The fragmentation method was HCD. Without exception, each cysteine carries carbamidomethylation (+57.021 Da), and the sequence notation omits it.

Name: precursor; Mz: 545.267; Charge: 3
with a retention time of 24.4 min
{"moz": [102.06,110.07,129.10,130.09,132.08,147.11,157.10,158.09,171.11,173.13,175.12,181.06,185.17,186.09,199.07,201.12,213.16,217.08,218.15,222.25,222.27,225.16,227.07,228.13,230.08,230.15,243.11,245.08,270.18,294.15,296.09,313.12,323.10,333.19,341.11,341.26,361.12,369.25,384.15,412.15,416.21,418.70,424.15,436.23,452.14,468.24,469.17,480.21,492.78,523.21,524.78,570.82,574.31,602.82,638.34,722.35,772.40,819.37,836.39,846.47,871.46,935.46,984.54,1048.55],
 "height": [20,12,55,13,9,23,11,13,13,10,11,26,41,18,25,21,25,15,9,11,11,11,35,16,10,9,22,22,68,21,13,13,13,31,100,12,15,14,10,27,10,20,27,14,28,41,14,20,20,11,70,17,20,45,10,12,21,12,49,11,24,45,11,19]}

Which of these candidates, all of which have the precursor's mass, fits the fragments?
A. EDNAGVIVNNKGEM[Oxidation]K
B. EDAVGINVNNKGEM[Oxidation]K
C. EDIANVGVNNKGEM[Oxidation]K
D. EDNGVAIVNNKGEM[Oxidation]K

EDNAGVIVNNKGEM[Oxidation]K, option A.

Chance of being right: 99%
Peak identities: 341.11 = b3-H2O | 524.78 = y9++ | 270.18 = internal GVI | 129.10 = y1-H2O | 836.39 = y7 | 935.46 = y8 | 602.82 = y11++ | 185.17 = internal VI-CO | 468.24 = y8++ | 227.07 = b2-H2O | 412.15 = b4-H2O | 213.16 = internal VI | 871.46 = y8-CH4SO | 147.11 = y1 | 243.11 = internal NAG | 245.08 = b2 | 772.40 = y7-CH4SO | 294.15 = y2 | 492.78 = y9-CH4SO++ | 102.06 = a1 | 418.70 = y7++ | 574.31 = y10++ | 480.21 = y4 | 1048.55 = y9 | 186.09 = internal NA | 570.82 = y11-CH4SO++ | 228.13 = internal AGV | 217.08 = a2 | 469.17 = b5-H2O | 369.25 = internal GVIV | 436.23 = y8-CH4SO++ | 158.09 = internal NA-CO | 130.09 = y1-NH3 | 722.35 = y6 | 819.37 = y7-NH3 | 984.54 = y9-CH4SO | 157.10 = internal GV | 416.21 = y4-CH4SO | 638.34 = y12++ | 230.08 = internal DN | 230.15 = y2-CH4SO